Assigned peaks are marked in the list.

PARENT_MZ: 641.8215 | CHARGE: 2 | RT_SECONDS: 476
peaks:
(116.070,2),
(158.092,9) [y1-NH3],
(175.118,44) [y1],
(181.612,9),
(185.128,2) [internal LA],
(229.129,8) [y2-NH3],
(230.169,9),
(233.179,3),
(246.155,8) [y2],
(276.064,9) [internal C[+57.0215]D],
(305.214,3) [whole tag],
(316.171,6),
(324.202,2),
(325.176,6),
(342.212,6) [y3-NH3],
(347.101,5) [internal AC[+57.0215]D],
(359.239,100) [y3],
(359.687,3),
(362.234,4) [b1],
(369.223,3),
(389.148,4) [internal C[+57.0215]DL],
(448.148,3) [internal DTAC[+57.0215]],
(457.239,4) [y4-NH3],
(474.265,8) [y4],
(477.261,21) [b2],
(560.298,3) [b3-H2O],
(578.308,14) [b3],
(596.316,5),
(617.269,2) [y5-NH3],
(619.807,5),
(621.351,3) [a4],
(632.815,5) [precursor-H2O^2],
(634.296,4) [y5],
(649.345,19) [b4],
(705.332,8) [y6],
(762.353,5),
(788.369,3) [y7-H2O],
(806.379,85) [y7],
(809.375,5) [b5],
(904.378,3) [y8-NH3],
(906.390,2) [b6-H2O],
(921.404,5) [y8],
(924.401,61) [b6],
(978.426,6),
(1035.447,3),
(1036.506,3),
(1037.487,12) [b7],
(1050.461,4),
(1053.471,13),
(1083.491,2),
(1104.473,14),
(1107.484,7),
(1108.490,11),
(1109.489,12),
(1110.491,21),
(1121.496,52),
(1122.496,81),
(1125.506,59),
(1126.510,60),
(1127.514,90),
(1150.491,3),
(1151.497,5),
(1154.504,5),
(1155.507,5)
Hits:
  [+304.2071]-GDTAC[+57.0215]DLAR: confident, 99%
Chemical formula: C45[13C]7H88N14[15N]2O19S; Mass error: -1.8 ppm; Matched intensity: 48%; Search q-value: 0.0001; Neutral mass: 1281.628 Da; Order taken from the database: none

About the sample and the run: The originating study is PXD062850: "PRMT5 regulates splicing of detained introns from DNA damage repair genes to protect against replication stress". Taxon: Homo sapiens. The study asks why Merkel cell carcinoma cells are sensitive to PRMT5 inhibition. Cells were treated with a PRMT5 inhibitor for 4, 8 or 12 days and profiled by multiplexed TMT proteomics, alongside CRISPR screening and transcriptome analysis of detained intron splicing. Conditions of this sample: material: Merkel cell carcinoma cells. The digesting enzyme was trypsin. Mass spectrometer: Orbitrap Eclipse. Fragmentation method: HCD.